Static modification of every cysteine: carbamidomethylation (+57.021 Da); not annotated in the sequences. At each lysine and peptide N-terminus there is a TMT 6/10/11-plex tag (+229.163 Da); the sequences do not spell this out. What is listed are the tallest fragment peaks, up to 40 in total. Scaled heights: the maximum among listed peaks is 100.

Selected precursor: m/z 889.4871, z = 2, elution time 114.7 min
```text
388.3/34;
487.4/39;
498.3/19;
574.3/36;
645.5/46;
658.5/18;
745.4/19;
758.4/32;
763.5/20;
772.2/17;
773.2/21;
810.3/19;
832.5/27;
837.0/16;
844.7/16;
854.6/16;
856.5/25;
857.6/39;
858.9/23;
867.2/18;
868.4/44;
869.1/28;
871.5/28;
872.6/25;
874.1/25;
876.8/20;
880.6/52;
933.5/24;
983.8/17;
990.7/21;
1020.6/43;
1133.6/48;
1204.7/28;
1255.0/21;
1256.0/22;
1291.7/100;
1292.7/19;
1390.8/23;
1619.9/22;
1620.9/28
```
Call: SAVSALSTSSCPLLR
Certainty: 0.99
Calculated mass: 1776.9607 Da; Share of listed intensity explained: 53%; Cleavages seen: 10 of 14; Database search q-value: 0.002; Protein match: Lysine-specific demethylase 2A (KDM2A, Q9Y2K7); Measured neutral mass: 1776.960 Da
Explained peaks: 498.3 y4, 658.5 y5, 745.4 y6, 832.5 y7, 933.5 y8, 1020.6 y9, 1133.6 y10, 1204.7 y11, 1291.7 y12, 1390.8 y13, 388.3 b2, 487.4 b3, 574.3 b4, 645.5 b5, 758.4 b6, 880.6 prec-18^2+, 1292.7 y12 M+1

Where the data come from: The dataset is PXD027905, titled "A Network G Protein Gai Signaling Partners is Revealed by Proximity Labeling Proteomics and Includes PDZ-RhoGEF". Sampled organism(s): Homo sapiens. The sample was digested using trypsin. The instrument was Orbitrap Fusion, and the fragmentation method was CID. Low-resolution MS/MS; allow 0.5 m/z on fragment masses.